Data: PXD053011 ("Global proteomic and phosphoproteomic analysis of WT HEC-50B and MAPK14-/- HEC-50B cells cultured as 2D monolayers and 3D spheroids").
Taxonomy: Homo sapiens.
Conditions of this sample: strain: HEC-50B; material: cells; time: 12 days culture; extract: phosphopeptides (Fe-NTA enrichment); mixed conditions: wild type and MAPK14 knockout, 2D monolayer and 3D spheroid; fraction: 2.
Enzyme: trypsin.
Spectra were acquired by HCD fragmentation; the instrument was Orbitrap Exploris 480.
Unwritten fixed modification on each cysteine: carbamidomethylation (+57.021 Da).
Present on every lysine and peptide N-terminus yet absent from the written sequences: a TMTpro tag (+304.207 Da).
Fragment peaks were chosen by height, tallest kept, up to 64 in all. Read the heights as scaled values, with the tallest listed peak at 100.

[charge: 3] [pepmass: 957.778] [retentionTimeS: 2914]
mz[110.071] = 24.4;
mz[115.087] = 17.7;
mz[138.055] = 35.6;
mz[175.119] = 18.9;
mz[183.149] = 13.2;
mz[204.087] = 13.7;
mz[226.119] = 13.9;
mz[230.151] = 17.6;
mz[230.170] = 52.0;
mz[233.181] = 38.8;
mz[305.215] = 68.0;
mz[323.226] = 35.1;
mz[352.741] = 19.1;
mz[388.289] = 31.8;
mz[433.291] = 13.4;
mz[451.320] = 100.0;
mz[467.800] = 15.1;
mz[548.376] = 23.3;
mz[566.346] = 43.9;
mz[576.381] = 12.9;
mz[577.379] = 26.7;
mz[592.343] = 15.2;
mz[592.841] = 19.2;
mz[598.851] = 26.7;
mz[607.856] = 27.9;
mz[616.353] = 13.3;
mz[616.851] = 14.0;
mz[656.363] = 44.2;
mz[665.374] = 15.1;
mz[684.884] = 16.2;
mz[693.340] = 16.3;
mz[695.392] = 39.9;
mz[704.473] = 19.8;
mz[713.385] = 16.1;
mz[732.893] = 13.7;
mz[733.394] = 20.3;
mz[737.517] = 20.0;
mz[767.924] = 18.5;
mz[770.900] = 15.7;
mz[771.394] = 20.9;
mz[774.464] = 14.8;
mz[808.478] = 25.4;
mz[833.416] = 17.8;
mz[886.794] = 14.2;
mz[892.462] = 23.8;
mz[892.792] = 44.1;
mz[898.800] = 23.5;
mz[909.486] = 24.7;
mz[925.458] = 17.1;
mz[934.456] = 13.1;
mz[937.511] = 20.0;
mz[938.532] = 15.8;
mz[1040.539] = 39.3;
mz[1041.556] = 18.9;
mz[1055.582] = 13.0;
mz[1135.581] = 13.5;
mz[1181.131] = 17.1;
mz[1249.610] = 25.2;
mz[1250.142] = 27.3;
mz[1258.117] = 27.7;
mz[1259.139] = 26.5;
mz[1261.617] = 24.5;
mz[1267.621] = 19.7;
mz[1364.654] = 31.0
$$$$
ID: KQS(+79.97)FDDNDS(+79.97)EELEDK (firm, 99%)
PTMs: phosphorylation on S3 and phosphorylation on S9
Elemental formula: C97[13C]21H188N22[15N]6O49P2
Calculated mass: 2870.3082 Da
Intensity explained: 31%
Bonds covered: 7 of 14
Protein: Eukaryotic translation initiation factor 5B (EIF5B, O60841)
Protein positions: 105-119
Organism: Homo sapiens
Neutral mass: 2870.312 Da
Residues whose order the peaks leave open: S3-E10
Peak assignments:
- 305.215: cleaved tag
- 433.291: b2(2+)
- 451.320: y1
- 467.800: b3-98(2+)
- 566.346: y2
- 598.851: b5-98(2+)
- 656.363: b6-98(2+)
- 695.392: y3
- 713.385: b7-98(2+)
- 737.517: b1
- 770.900: b8-98(2+)
- 808.478: y4
- 937.511: y5
- 1135.581: y7-98
- 1364.654: y9-98